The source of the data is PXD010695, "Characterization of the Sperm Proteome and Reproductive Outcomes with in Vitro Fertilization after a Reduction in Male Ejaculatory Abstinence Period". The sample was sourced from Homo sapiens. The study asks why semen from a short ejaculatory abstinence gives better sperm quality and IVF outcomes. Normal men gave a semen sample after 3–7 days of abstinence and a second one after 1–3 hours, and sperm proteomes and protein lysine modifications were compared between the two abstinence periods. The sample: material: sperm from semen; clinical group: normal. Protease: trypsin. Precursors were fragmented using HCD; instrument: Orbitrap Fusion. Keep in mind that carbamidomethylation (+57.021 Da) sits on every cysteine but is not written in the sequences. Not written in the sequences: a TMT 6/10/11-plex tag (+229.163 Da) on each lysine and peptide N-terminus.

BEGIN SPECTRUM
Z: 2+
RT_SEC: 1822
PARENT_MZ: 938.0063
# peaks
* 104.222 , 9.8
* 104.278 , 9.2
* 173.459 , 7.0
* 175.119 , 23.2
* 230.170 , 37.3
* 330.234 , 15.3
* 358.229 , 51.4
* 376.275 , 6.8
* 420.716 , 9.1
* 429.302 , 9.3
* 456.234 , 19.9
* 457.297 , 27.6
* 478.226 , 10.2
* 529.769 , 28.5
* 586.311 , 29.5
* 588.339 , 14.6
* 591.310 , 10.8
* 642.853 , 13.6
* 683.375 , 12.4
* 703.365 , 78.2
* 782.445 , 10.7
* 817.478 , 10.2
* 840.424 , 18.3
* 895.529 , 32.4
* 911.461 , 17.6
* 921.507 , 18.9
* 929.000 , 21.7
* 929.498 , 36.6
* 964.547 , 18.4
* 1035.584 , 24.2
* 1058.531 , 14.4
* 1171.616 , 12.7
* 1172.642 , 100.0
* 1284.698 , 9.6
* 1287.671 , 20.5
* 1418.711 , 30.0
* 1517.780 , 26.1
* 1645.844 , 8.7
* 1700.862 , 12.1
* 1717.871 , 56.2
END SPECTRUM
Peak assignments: y1 +R (175.119), y4 +SSE (478.226), y5 +L (591.310), y7 +LL (817.478), y8 +F (964.547), y9 +A (1035.584), y10 +H (1172.642), y11 +D (1287.671), y12 +M (1418.711), y13 +V (1517.780), b1 +Q (358.229), b2 +V (457.297), b3 +M (588.339), b4 +D (703.365), b5 +H (840.424), b6 +A (911.461), b7 +F (1058.531), b7^2 (529.769), b8 +L (1171.616), b8^2 (586.311), b9 +L (1284.698), b9^2 (642.853), a1 (330.234), a2 (429.302), p-18^2 (929.000), p-17^2 (929.498), whole tag (230.170)
Best match: QVMDHAFLLLSSER
Estimated confidence: high, 99%
Calculated monoisotopic mass: 1873.9923 Da | Share of listed intensity explained: 77% | From protein: Protein-glutamine gamma-glutamyltransferase 4 (TGM4, P49221) | Location: 449-462 | Taxon: Homo sapiens | Order not fixed by the main ion series: S11-E13